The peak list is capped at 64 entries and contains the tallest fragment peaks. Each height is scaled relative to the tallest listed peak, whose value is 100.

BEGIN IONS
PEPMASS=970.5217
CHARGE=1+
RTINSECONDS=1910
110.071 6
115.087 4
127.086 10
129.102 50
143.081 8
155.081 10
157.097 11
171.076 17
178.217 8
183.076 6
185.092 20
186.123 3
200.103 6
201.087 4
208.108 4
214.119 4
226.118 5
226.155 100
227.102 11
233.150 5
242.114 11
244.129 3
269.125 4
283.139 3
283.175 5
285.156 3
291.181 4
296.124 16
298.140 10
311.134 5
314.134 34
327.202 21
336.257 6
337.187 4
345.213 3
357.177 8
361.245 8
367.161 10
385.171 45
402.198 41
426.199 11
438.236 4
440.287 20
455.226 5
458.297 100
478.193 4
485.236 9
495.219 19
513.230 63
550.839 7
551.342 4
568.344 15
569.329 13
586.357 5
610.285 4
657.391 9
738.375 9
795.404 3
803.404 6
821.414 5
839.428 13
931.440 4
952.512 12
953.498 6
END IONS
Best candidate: SPEAQPKTL [0.99]
Modifications: none
Monoisotopic mass: 969.5131 Da
Intensity explained: 70%
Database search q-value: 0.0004
Protein match: Double-stranded RNA-specific adenosine deaminase (ADAR, P55265)
Residues the ladder does not order: S1-P2
Labelled peaks: internal-PK at 226.16; y4 at 458.30; b5 at 513.23; b4 at 385.17; b3 at 314.13; internal-PKT at 327.20; y4-H2O at 440.29; b2 at 185.09; b5-H2O at 495.22; y5-H2O at 568.34; b8 at 839.43; y5-NH3 at 569.33; precursor-H2O at 952.51; internal-PEAQ at 426.20; internal-PE at 227.10; a2 at 157.10; internal-PEA at 298.14; b4-H2O at 367.16; y6 at 657.39; a5 at 485.24; b7 at 738.38; a4 at 357.18; y3 at 361.25; internal-AQ at 200.10; internal-EA-H2O at 183.08; precursor-NH3 at 953.50; internal-QP at 226.12; y5 at 586.36; y2 at 233.15; b8-H2O at 821.41; internal-EA at 201.09; b6 at 610.29

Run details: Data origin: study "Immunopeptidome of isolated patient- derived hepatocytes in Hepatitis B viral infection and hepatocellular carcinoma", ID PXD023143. Species of origin: Homo sapiens. Sample details: extract: HLA-I bound peptides (immunoprecipitation). No protease was used to prepare these peptides. The fragmentation method was HCD, and the measurements were made on Orbitrap Fusion Lumos.